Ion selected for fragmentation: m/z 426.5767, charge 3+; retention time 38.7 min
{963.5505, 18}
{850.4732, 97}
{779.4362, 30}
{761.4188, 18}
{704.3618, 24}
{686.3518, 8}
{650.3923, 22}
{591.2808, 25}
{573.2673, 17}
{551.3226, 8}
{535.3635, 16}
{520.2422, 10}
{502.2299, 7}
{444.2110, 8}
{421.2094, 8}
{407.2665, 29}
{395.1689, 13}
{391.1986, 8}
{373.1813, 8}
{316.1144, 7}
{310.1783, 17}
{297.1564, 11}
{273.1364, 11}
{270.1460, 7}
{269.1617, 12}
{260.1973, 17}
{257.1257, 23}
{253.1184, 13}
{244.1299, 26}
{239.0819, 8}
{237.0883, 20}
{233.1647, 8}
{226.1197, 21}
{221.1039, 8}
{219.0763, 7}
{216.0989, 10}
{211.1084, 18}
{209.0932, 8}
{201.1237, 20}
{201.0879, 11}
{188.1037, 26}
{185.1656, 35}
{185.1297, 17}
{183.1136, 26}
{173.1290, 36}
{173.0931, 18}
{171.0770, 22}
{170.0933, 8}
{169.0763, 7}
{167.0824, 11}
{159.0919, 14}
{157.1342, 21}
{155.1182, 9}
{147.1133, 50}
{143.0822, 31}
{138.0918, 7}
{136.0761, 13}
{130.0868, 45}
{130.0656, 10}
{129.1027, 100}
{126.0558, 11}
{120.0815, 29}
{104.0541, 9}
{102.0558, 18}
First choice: NTVIAEDKFLK
Chance of being right: 0.99
Modifications: none
Elemental formula: C58H96N14O18
Theoretical neutral mass: 1276.7027 Da
Backbone bonds with an ion: 9 of 10
From protein: Alcohol dehydrogenase iron-type/glycerol dehydrogenase GldA domain-containing protein (HMPREF9195_01532, A0AA87TG55)
Location: 332-342
Precursor neutral mass: 1276.708 Da
Order not fixed by the main ion series: N1-T2
Peak labels: imm E = 102.06 | imm F = 120.08 | y1-H2O = 129.10 | y1-NH3 = 130.09 | y1 = 147.11 | a2 = 188.10 | b2 = 216.10 | y2 = 260.20 | b3-H2O = 297.16 | internal AED = 316.11 | internal DKF = 391.20 | y3 = 407.27 | internal AEDK = 444.21 | internal EDKF = 520.24 | y4 = 535.36 | y5 = 650.39 | y6-H2O = 761.42 | y6 = 779.44 | y7 = 850.47 | y8 = 963.55

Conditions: Experimental condition: organism: Treponema sp. T19; material: cell pellet. Peptides were generated by digestion with trypsin. Measured on Q Exactive.